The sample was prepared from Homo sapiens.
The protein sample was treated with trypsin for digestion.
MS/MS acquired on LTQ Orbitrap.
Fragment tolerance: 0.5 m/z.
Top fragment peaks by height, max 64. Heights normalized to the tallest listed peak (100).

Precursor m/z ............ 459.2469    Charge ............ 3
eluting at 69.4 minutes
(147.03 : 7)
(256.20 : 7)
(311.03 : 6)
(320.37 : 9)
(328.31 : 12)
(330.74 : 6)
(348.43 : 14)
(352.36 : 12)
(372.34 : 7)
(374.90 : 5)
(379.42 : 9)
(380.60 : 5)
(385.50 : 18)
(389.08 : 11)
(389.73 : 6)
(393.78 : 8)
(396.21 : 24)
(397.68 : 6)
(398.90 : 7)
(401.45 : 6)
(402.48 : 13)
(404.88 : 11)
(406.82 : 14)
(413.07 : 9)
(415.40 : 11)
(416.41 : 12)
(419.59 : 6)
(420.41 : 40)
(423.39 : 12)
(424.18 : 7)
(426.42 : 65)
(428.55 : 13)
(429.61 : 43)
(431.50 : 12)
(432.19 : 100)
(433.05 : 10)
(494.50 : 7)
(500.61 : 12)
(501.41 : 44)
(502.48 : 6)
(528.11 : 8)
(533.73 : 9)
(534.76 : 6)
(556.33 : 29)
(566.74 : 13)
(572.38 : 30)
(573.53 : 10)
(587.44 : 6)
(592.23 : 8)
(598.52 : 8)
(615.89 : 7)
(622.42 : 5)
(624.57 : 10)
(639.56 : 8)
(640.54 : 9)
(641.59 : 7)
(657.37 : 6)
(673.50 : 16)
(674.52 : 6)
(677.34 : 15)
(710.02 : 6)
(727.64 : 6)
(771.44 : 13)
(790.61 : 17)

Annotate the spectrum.
147.03,y1
256.20,b2
352.36,b5^2
429.61,b7-H2O^2 or b7-NH3^2
501.41,y4
502.48,y4 M+1
556.33,b4
566.74,b9^2
572.38,y5
573.53,y5 M+1
673.50,y6
674.52,y6 M+1

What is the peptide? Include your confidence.
RVWNM[Oxidation]TATRPK, 98%

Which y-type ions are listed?
y1, y4, y5 and y6.

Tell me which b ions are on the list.
b2, b4, b5 and b9.

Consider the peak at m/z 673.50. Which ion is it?
The peak at m/z 673.50 is y6: the last 6 residues (TATRPK), charge 1+.